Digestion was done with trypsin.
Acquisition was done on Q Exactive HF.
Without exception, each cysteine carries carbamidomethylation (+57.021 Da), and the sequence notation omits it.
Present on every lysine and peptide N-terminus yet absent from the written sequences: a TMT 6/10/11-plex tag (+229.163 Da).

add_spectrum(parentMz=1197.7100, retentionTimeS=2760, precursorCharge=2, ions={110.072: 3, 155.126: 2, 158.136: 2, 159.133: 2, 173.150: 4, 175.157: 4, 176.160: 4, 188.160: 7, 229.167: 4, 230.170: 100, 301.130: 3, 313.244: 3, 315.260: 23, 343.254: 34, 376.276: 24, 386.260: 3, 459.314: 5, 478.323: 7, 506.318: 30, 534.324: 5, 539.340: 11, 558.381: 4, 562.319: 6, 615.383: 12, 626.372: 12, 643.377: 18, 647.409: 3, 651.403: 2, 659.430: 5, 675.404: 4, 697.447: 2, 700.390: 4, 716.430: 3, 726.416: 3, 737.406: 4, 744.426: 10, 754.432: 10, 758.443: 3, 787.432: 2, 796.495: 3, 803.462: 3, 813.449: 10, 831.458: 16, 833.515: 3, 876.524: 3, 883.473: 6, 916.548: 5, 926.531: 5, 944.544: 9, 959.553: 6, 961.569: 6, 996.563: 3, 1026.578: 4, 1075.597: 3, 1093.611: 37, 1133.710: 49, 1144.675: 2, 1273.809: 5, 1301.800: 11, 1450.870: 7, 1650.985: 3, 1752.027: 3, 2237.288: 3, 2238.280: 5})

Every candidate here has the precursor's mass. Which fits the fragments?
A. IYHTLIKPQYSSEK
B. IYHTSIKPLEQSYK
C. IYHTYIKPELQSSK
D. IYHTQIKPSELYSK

(B)
Matches among the b and y ions: 9 for A, 20 for B, 9 for C and 10 for D.

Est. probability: 0.99
What each peak is: imm. H at 110.072, intact tag at 230.170, internal-YH at 301.130, a1 at 315.260, b1 at 343.254, y1 at 376.276, a2 at 478.323, b2 at 506.318, y2 at 539.340, internal-SIK at 558.381, a3 at 615.383, y3 at 626.372, b3 at 643.377, b7++ at 651.403, internal-TSIK at 659.430, internal-KPLE at 697.447, a4 at 716.430, b4-H2O at 726.416, y4-NH3 at 737.406, b4 at 744.426, y4 at 754.432, a5 at 803.462, b5-H2O at 813.449, b5 at 831.458, y11++ at 876.524, y5 at 883.473, a6 at 916.548, b6-H2O at 926.531, b6 at 944.544, y6 at 996.563, y13++ at 1026.578, y7-H2O at 1075.597, y7 at 1093.611, a7 at 1273.809, b7 at 1301.800, y8 at 1450.870, y10 at 1650.985, y11 at 1752.027